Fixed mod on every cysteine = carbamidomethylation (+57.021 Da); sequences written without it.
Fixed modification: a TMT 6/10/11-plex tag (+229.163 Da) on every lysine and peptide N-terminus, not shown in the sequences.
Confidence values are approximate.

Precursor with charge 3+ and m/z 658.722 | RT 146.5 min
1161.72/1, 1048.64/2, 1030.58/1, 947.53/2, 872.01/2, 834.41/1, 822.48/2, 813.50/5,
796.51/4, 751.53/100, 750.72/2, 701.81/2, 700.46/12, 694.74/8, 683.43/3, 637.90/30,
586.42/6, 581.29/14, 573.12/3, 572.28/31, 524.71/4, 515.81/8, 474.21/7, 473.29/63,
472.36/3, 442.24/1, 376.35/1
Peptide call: CPFEAITIINLPK
Match probability: 99%
Mods: only the fixed ones
Calculated mass: 1973.1426 Da
Observed mass: 1973.144 Da
Order not shown by the fragments: C1-A5
Annotated peaks: 376.35 [y1] | 473.29 [y2] | 586.42 [y3] | 700.46 [y4] | 813.50 [y5] | 834.41 [b5] | 947.53 [b6] | 1048.64 [b7] | 524.71 [b7 2+] | 1161.72 [b8] | 581.29 [b8 2+] | 637.90 [b9 2+] | 694.74 [b10 2+] | 751.53 [b11 2+] | 683.43 [y4-NH3] | 796.51 [y5-NH3] | 515.81 [b7-H2O 2+] | 572.28 [b8-H2O 2+]

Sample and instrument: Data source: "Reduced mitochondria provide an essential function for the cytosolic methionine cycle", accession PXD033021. Source organism: Paratrimastix pyriformis. The protease used was trypsin. Run on Orbitrap Fusion, fragmented with CID. The fragment scans are low resolution (about ±0.5 m/z).